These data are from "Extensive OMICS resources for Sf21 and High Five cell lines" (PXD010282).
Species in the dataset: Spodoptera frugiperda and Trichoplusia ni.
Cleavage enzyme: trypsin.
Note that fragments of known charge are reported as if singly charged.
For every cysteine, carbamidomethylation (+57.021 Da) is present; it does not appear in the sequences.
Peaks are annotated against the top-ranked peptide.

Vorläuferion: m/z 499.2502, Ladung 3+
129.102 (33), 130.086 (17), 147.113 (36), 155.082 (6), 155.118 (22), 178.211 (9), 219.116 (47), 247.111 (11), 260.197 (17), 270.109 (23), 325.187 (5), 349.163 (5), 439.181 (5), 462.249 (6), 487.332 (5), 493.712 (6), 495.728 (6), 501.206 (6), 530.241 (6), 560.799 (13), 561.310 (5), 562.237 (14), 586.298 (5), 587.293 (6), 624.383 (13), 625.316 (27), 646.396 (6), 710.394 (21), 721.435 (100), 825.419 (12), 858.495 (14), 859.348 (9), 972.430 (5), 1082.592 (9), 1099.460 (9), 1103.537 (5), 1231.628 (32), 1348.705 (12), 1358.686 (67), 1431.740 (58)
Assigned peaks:
  147.113 y1 +K
  260.197 y2 +L
  624.383 y5 +HNL
  721.435 y6 +P
  858.495 y7 +H
  560.799 y9++ +FD
  625.316 y10++ +E
  1348.705 y11 +V
  247.111 b2 +M[Oxidation]V
  562.237 b9++
  129.102 y1-H2O
  130.086 y1-NH3
  1231.628 y10-H2O
  219.116 a2
  349.163 internal PHN
  462.249 internal PHNL
Proposed sequence: M[Oxidation]VEFDHPHNLLK
Est. probability: 99%
Calculated mass: 1494.7289 Da | Precursor mass error: -0.1 ppm | Share of listed intensity explained: 56% | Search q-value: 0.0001 | Protein's organism: Trichoplusia ni | Measured neutral mass: 1494.729 Da | Order not shown by the fragments: F4-D5, H8-N9